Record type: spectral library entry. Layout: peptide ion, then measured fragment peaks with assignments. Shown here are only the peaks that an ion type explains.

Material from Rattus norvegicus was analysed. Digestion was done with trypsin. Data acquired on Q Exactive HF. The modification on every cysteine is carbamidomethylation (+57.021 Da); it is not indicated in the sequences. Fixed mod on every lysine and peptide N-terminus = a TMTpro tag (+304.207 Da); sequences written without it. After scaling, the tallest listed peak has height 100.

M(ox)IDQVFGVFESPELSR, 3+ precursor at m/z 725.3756
- 120.081 | 82% = imm. F
- 175.119 | 9% = y1
- 205.097 | 7% = int. FG
- 277.119 | 9% = int. FE
- 304.166 | 7% = int. VFG
- 305.215 | 9% = intact tag
- 375.235 | 7% = y3
- 452.250 | 33% = b1
- 565.334 | 19% = b2
- 601.331 | 31% = y5
- 616.363 | 13% = b3-CH4SO
- 680.360 | 50% = b3
- 688.363 | 53% = y6
- 744.422 | 18% = b4-CH4SO
- 780.427 | 6% = a4
- 799.395 | 7% = y7-H2O
- 808.419 | 100% = b4
- 817.405 | 42% = y7
- 843.490 | 12% = b5-CH4SO
- 879.489 | 16% = a5
- 907.488 | 56% = b5
- 964.474 | 81% = y8
- 1047.581 | 8% = b7-CH4SO
- 1054.557 | 9% = b6
- 1063.542 | 14% = y9
- 1111.579 | 23% = b7
- 1120.564 | 55% = y10
- 1267.632 | 41% = y11
Conf.: high, 99%

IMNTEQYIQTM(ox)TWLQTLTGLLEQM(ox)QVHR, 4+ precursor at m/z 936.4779
- 136.076 | 61% = imm. Y
- 175.119 | 18% = y1
- 312.178 | 16% = y2
- 418.299 | 29% = b1
- 549.341 | 31% = b2
- 663.383 | 38% = b3
- 746.419 | 32% = b4-H2O
- 764.430 | 47% = b4
- 814.400 | 15% = y6
- 875.460 | 31% = b5-H2O
- 879.445 | 12% = y7-CH4SO
- 893.472 | 74% = b5
- 943.441 | 22% = y7
- 992.530 | 27% = y8-CH4SO
- 1004.508 | 12% = b6-NH3
- 1021.532 | 100% = b6
- 1056.526 | 24% = y8
- 1162.633 | 25% = y10-CH4SO
- 1184.594 | 68% = b7
- 1226.631 | 31% = y10
- 1263.682 | 28% = y11-CH4SO
- 1297.680 | 19% = b8
- 1327.680 | 43% = y11
- 1376.770 | 12% = y12-CH4SO
- 1440.763 | 16% = y12
- 1477.816 | 20% = y13-CH4SO
- 1541.812 | 27% = y13
- 1605.872 | 12% = y14-CH4SO
- 1669.869 | 17% = y14
- 1782.951 | 21% = y15
- 2318.172 | 10% = y19
- 2428.206 | 10% = y20-H2O
Conf.: high, 99%

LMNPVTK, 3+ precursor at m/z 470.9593
- 169.133 | 15% = int. PV-CO
- 197.128 | 2% = int. PV
- 246.090 | 2% = int. MN
- 298.176 | 1% = int. PVT
- 305.214 | 7% = intact tag
- 390.303 | 5% = a1
- 418.298 | 30% = b1
- 451.320 | 17% = y1
- 521.343 | 2% = a2
- 534.357 | 3% = y2-H2O
- 549.339 | 32% = b2
- 552.367 | 63% = y2
- 633.425 | 1% = y3-H2O
- 635.387 | 10% = a3
- 651.436 | 5% = y3
- 663.381 | 100% = b3
- 730.477 | 2% = y4-H2O
- 748.488 | 3% = y4
Conf.: high, 99%

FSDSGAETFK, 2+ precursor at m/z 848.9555
- 305.214 | 64% = intact tag
- 424.288 | 26% = a1
- 451.320 | 94% = y1
- 452.283 | 54% = b1
- 598.388 | 45% = y2
- 654.342 | 100% = b3
- 699.436 | 66% = y3
- 741.375 | 29% = b4
- 798.396 | 35% = b5
- 828.479 | 36% = y4
- 869.432 | 48% = b6
- 998.475 | 80% = b7
- 1043.569 | 81% = y7
- 1081.513 | 21% = b8-H2O
- 1099.523 | 51% = b8
- 1158.597 | 20% = y8
- 1245.628 | 45% = y9
Conf.: high, 99%